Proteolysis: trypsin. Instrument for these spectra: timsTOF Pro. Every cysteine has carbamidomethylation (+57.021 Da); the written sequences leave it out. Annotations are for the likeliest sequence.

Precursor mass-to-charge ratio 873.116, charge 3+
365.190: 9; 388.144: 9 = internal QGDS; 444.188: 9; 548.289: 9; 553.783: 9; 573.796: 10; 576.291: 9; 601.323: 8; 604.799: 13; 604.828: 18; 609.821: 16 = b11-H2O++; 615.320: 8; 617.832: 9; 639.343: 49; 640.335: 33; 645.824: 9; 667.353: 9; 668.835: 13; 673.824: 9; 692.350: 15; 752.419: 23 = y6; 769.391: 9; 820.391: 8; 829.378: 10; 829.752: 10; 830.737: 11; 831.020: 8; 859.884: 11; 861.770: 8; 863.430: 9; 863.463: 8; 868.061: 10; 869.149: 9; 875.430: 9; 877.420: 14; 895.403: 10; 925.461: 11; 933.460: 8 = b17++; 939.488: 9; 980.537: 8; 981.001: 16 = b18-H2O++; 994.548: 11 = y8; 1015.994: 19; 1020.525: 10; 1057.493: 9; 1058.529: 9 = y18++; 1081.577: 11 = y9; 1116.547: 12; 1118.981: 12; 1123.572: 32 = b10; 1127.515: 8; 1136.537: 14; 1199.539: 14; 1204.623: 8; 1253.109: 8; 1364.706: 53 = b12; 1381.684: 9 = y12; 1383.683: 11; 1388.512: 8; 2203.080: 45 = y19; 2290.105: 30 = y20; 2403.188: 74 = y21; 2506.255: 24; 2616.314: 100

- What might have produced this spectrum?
  ITLSSYKENSLQGDSELISLYEK 0.99

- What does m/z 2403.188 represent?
  The ion at m/z 2403.188 is y21, corresponding to the last 21 residues (LSSYKENSLQGDSELISLYEK), charge 1+.